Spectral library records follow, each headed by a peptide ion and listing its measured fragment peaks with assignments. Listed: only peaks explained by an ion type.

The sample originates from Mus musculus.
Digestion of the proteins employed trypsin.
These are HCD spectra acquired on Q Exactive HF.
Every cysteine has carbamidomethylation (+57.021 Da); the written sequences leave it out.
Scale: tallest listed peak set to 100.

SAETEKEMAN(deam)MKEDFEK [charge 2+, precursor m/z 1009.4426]
x=1372.5791 y=100 <y11>
x=1243.5430 y=84 <y10>
x=775.3448 y=77 <b7>
x=926.4314 y=65 <y7>
x=423.2235 y=60 <y3>
x=1500.6704 y=57 <y12>
x=1112.5033 y=55 <y9>
x=906.3849 y=50 <b8>
x=371.1566 y=47 <b4-H2O>
x=159.0764 y=46 <b2>
x=288.1186 y=46 <b3>
x=1092.4607 y=45 <b10>
x=538.2531 y=43 <y4>
x=667.2892 y=43 <y5>
x=1041.4537 y=43 <y8>
x=1000.4405 y=41 <precursor-H2O^2+>
x=500.1950 y=38 <b5-H2O>
x=258.1436 y=35 <y2-H2O>
x=518.2071 y=33 <b5>
x=977.4172 y=33 <b9>
x=757.3332 y=32 <b7-H2O>
x=1595.6359 y=31 <b14>
x=795.3936 y=28 <y6>
x=649.2760 y=27 <y5-H2O>
x=389.1656 y=27 <b4>
x=1354.5577 y=26 <y11-H2O>
x=276.1551 y=25 <y2>
x=1629.7035 y=23 <y13>
x=1223.4854 y=22 <b11>
x=147.1123 y=21 <y1>
x=865.8909 y=20 <y14^2+>
x=646.3011 y=19 <b6>
x=213.0868 y=19 <int ET-H2O>
x=921.3984 y=18 <y15-H2O^2+>
x=231.0975 y=18 <int ET>
x=1226.4834 y=17 <y10-NH3>
x=1480.6071 y=14 <b13>
x=936.3946 y=14 <b16^2+>
x=930.4050 y=14 <y15^2+>
x=1225.5190 y=14 <y10-H2O>
x=1351.5830 y=14 <b12>
x=1094.4877 y=13 <y9-H2O>
x=1742.7301 y=12 <b15>
Confidence in the match: 99%